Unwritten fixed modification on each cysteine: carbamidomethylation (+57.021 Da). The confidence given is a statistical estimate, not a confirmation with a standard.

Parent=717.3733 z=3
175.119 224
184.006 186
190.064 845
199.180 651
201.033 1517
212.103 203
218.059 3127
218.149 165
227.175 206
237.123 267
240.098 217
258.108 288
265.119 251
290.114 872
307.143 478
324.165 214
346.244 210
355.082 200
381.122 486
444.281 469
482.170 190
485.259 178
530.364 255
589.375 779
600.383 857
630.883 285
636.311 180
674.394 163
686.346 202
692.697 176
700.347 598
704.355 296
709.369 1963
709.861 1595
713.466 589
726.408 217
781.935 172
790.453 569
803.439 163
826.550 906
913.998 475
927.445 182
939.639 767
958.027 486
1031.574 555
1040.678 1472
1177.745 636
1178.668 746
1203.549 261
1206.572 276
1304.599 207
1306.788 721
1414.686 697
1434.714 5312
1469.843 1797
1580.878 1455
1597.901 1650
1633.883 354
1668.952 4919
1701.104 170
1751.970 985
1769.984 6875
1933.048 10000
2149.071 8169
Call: GCYTAQYEHTILLRPTVK, confident, 99%
Elemental formula: C96H152N26O28S
Calculated mass: 2149.0990 Da
Explained intensity: 59%
Backbone bonds with an ion: 13 of 17
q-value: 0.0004
Protein: Methionine aminopeptidase 2 (NEMVEDRAFT_v1g181577, A7RT23)
Species: Nematostella vectensis
Measured neutral mass: 2149.098 Da
Labelled peaks: 1933.048 [y16], 1769.984 [y15], 1668.952 [y14], 218.059 [b2], 1469.843 [y12], 1597.901 [y13], 1040.678 [y9], 1580.878 [y13-NH3], 1751.970 [y15-H2O], 826.550 [y7], 600.383 [y5], 190.064 [a2], 589.375 [y10++], 939.639 [y8], 1306.788 [y11], 199.180 [int IL-CO], 1177.745 [y10], 713.466 [y6], 790.453 [y13-H2O++], 381.122 [b3], 958.027 [y16-H2O++], 444.281 [y4], 237.123 [int YT-CO], 265.119 [int YT], 227.175 [int IL], 482.170 [b4]

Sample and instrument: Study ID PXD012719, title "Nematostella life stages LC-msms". The sample was taken from Nematostella vectensis. Proteins were cut into peptides with trypsin. The instrument used was Q Exactive. These are deconvoluted peaks, so an ion of higher charge, the precursor included, can appear at its 1+ m/z.